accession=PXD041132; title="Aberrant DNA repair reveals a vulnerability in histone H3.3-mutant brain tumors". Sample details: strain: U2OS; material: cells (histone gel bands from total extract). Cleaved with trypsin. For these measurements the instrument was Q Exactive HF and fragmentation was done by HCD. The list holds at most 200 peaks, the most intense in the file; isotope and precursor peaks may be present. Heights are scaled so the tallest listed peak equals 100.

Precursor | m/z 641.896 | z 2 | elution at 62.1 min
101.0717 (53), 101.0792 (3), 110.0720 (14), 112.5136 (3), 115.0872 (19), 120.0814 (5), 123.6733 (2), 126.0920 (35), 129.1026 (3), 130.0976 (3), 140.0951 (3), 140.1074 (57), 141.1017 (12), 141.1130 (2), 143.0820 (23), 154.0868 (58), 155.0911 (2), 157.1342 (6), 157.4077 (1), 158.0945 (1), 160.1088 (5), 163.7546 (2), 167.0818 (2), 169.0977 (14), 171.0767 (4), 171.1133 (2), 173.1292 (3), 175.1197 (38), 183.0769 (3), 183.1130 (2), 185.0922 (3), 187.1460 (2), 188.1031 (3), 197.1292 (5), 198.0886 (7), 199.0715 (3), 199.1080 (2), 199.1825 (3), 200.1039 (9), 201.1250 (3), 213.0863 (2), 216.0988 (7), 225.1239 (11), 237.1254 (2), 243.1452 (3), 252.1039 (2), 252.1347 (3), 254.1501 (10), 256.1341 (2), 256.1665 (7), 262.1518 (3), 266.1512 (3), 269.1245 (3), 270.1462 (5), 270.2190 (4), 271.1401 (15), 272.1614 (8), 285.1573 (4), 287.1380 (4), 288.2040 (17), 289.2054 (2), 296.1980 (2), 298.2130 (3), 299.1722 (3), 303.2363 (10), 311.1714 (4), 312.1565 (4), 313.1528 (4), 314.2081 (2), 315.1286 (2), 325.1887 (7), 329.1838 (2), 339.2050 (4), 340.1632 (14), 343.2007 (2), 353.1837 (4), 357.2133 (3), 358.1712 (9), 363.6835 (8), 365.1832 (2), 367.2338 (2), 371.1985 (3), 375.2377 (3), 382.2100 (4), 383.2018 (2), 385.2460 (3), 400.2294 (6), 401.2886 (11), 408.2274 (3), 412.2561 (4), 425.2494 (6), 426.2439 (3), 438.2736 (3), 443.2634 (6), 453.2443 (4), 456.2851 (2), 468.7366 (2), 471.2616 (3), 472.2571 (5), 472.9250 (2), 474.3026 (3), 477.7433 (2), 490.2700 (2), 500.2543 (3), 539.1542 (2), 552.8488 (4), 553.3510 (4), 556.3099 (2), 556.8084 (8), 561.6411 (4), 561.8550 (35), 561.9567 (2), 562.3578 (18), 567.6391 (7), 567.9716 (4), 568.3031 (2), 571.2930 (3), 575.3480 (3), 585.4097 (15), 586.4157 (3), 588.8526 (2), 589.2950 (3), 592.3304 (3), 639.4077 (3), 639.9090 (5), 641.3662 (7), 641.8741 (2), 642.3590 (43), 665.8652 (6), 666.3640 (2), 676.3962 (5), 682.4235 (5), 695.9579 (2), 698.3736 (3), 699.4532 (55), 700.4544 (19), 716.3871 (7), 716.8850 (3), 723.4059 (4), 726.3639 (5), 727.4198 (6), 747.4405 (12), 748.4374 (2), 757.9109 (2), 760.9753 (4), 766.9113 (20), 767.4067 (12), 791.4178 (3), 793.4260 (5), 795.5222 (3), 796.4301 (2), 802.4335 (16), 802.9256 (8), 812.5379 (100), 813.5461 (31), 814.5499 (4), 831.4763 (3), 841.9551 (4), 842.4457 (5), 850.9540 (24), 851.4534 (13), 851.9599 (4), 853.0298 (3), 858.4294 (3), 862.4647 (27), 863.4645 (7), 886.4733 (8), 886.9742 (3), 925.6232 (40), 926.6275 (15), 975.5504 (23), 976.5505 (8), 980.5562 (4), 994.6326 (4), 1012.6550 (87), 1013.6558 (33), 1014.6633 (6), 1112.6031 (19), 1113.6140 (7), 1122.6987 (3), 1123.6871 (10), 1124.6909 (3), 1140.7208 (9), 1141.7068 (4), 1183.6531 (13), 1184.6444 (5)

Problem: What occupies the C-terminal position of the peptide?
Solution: Residue: arginine (R).

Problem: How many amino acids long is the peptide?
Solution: A total of 11 residues.

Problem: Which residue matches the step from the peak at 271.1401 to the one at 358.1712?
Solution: The gap comes to 87.0311. The residue that fits is serine (S), residue mass 87.0320.

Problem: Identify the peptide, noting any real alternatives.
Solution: AAQSLLNK(+56.03)LIR (0.90)

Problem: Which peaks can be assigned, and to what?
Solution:
  101.0717 immonium Q
  115.0872 a2
  143.0820 b2
  158.0945 y1-NH3
  173.1292 internal SL-CO
  175.1197 y1
  183.1130 internal SL-H2O
  188.1031 internal QS-CO
  198.0886 internal QS-H2O
  200.1039 internal AQ
  201.1250 internal SL
  216.0988 internal QS
  243.1452 a3
  269.1245 internal AQS-H2O
  270.2190 internal K(+56.03)L-CO
  271.1401 b3
  287.1380 internal AQS
  288.2040 y2
  289.2054 y2 13C
  296.1980 internal SLL-H2O
  298.2130 internal K(+56.03)L
  299.1722 internal NK(+56.03)
  311.1714 internal QSL-H2O
  314.2081 internal SLL
  329.1838 internal QSL
  340.1632 b4-H2O
  358.1712 b4
  401.2886 y3
  412.2561 internal LNK(+56.03)
  443.2634 a5
  453.2443 b5-H2O
  471.2616 b5
  561.8550 y9-H2O²⁺
  562.3578 y9-H2O²⁺ 13C
  585.4097 y4
  586.4157 y4 13C
  682.4235 y5-NH3
  699.4532 y5
  700.4544 y5 13C
  812.5379 y6
  813.5461 y6 13C
  814.5499 y6 13C2
  925.6232 y7
  926.6275 y7 13C
  1012.6550 y8
  1013.6558 y8 13C
  1014.6633 y8 13C2
  1122.6987 y9-H2O
  1123.6871 y9-NH3
  1124.6909 y9-NH3 13C
  1140.7208 y9

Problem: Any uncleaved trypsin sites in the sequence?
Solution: No missed cleavages.

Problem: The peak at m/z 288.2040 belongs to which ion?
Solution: m/z 288.2040 is assigned as y2, that is, the last 2 residues (IR), charge 1+.